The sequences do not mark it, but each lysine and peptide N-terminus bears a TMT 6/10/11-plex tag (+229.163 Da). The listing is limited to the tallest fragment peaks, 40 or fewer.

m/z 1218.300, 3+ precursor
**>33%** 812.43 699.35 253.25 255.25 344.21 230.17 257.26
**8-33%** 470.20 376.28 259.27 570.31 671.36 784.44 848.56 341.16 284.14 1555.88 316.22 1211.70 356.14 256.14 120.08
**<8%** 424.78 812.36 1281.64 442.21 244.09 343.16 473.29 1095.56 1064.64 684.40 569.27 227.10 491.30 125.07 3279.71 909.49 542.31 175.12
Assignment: NPEEIPWGEVGADFVVESTGVFTDKDK
Assignment confidence: 99%
Also possible: none found
PTMs: only the fixed ones
Molecular formula: C157[13C]12H257N34[15N]3O52
Residues the ladder does not order: P2-E3, G8-E9, V10-E17, S18-T19, G20-V21, T23-D24
Labelled peaks: 120.08 -> Imm-F, 227.10 -> internal-PE, 230.17 -> tag ion, 244.09 -> internal-GAD, 256.14 -> internal-PW-CO, 284.14 -> internal-PW, 316.22 -> a(1), 341.16 -> internal-PWG, 343.16 -> internal-GEVG, 344.21 -> b(1), 356.14 -> internal-PEE, 376.28 -> y(1), 424.78 -> y(3) 2+, 470.20 -> internal-PWGE, 473.29 -> y(2)-H2O, 491.30 -> y(2), 542.31 -> a(3), 569.27 -> internal-PWGEV, 570.31 -> b(3), 671.36 -> a(4), 684.40 -> y(8) 2+, 699.35 -> b(4), 784.44 -> a(5), 812.43 -> b(5), 848.56 -> y(3), 909.49 -> b(6), 1064.64 -> y(5), 1095.56 -> b(7), 1211.70 -> y(6), 1281.64 -> b(9), 1555.88 -> y(10)

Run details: The specimen is from Lathyrus oleraceus subsp. oleraceus. Experimental condition: material: seed protein isolate. The peptides come from proteins digested with trypsin. The instrument in this experiment was Q Exactive.